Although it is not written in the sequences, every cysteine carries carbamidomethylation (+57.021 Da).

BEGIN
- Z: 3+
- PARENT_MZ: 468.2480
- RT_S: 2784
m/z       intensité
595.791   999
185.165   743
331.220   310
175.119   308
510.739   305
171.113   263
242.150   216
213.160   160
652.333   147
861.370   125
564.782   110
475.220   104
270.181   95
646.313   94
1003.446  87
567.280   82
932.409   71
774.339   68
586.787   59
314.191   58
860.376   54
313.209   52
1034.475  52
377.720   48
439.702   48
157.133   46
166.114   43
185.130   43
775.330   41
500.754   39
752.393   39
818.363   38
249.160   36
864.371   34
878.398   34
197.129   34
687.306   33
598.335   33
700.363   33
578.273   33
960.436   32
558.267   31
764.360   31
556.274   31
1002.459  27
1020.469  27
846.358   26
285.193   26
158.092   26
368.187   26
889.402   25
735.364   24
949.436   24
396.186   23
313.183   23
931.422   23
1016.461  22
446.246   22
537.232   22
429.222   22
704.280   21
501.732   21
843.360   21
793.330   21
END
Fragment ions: 175.119: y1 +R, 331.220: y2 +R, 166.114: y2²⁺, 446.246: y3 +D, 396.186: y6²⁺ +SEE, 878.398: y7 +S, 439.702: y7²⁺, 949.436: y8 +A, 475.220: y8²⁺, 1020.469: y9 +A, 510.739: y9²⁺, 567.280: y10²⁺ +I, 595.791: y11²⁺ +G, 652.333: y12²⁺ +I, 213.160: b2 +VI, 270.181: b3 +G, 158.092: y1-NH3, 313.209: y2-H2O, 314.191: y2-NH3, 429.222: y3-NH3, 558.267: y4-NH3, 687.306: y5-NH3, 774.339: y6-NH3, 861.370: y7-NH3, 931.422: y8-H2O, 932.409: y8-NH3, 1002.459: y9-H2O, 1003.446: y9-NH3, 501.732: y9-H2O²⁺, 586.787: y11-H2O²⁺, 185.165: a2, 157.133: internal IA-CO, 171.113: internal IG, 185.130: internal IA, 242.150: internal GIA
Plausible peptides:
* VIGIAASSEEDRR, probability 0.99
Calculated mass: 1401.7212 Da; Precursor error: +0.7 ppm; Intensity explained: 82%; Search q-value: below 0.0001; Protein: ABC transporter, transmembrane ATP-binding protein, putative (SPO0574, Q5LVX1); Measured neutral mass: 1401.722 Da

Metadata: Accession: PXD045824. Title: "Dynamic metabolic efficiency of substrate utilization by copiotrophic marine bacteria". The study covers Alteromonas macleodii and Ruegeria pomeroyi DSS-3. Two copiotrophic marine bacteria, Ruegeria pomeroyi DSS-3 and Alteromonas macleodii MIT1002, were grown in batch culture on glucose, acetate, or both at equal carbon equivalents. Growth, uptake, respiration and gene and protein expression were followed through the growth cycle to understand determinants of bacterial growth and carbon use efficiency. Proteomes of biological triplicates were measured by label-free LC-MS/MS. Protease: trypsin. Tandem mass spectra were obtained on Orbitrap Fusion.